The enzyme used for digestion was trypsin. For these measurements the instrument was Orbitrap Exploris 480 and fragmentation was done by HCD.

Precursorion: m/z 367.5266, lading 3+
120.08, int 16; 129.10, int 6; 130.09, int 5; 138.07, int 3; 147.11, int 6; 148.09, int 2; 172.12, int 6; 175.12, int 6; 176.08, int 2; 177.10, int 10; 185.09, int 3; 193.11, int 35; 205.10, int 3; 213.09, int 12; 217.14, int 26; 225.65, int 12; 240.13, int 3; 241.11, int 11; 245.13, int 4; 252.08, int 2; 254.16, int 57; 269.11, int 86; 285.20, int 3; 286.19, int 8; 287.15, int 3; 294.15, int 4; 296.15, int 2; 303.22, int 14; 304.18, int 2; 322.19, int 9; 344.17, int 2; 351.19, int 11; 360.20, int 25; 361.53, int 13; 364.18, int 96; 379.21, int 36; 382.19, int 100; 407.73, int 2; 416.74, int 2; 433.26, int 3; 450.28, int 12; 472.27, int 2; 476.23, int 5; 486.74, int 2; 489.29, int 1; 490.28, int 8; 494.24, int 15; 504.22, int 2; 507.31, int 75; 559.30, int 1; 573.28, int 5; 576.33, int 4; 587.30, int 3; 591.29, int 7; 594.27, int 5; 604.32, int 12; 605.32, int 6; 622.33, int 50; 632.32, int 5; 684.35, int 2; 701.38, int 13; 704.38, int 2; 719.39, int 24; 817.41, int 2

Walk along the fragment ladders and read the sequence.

Neutral precursor mass: 1099.558 Da, from m/z 367.5266 at charge 3+.

y ions in order from the C-terminus, measured from water plus a proton (19.018):
y1 147.11: +128.09 = K
y2 303.22: +156.11 = R
y3 450.28: +147.06 = F
y4 507.31: +57.03 = G
y5 622.33: +115.02 = perhaps D
y6 719.39: +97.06 = P
Between the last y ion and the whole peptide (MH+): 381.18 = a gap that this step does not resolve

b series read N-terminus first; origin at a proton (1.007):
b2 269.11: +268.10 = a gap consistent with H + M
b3 382.19: +113.08 = L/I
b5 594.27: +212.08 = a gap consistent with D + P

That gives [268.10 Da]LP[115.02 Da]GFRK; these steps do not settle the rest. I and L are not distinguished.

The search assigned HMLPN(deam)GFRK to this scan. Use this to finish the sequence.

268.10: HM, 268.099 by calculation
115.02: N(deam), 115.027 by calculation
Its calculated mass is 1099.560 Da, and the precursor gives 1099.558.

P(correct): 0.99
Peak labels: immonium F = 120.08 | y(1)-18 = 129.10 | y(1)-17 = 130.09 | y(1) = 147.11 | int. GF-28 = 177.10 | int. PN(deam)-28 = 185.09 | int. GF = 205.10 | int. PN(deam) = 213.09 | int. ML-28 = 217.14 | y(3)(2+) = 225.65 | b(4)(2+) = 240.13 | a(2) = 241.11 | int. ML = 245.13 | y(4)(2+) = 254.16 | b(2) = 269.11 | y(2)-18 = 285.20 | y(2)-17 = 286.19 | y(2) = 303.22 | int. FR = 304.18 | y(6)(2+) = 360.20 | p-18(3+) = 361.53 | b(3)-18 = 364.18 | b(3) = 382.19 | y(7)(2+) = 416.74 | y(3)-17 = 433.26 | y(3) = 450.28 | int. N(deam)GFR = 476.23 | y(4)-18 = 489.29 | y(4)-17 = 490.28 | y(4) = 507.31 | int. PN(deam)GFR = 573.28 | b(5) = 594.27 | y(5) = 622.33 | y(6) = 719.39